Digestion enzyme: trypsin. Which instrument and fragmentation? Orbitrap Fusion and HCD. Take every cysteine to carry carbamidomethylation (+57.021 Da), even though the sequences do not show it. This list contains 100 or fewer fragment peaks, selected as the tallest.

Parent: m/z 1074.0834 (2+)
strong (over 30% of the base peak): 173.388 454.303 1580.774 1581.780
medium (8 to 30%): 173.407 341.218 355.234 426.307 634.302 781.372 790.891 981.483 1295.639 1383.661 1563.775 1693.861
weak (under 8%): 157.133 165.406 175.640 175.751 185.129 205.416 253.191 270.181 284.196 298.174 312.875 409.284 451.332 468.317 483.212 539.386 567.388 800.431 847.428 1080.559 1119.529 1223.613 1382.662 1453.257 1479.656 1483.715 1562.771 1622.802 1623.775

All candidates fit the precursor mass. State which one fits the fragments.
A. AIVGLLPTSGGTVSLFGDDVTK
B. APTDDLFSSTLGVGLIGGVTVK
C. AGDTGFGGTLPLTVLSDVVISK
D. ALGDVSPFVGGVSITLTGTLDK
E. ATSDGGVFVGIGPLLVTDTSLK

The answer is A, AIVGLLPTSGGTVSLFGDDVTK. Number of matched b and y ions: 16 for A, 0 for B, 0 for C, 1 for D and 0 for E.

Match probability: 99%
Ion assignments:
ion	m/z
y6	634.30
y7	781.37
y9	981.48
y10	1080.56
y13	1295.64
y14	1382.66
y15	1483.72
y16	1580.77
y16^2	790.89
y17	1693.86
y17^2	847.43
b2	185.13
b3	284.20
b4	341.22
b5	454.30
b6	567.39
y16-H2O	1562.77
y16-NH3	1563.78
a2	157.13
a5	426.31
a6	539.39
int. IVG	270.18
y14 M+1	1383.66
y16 M+1	1581.78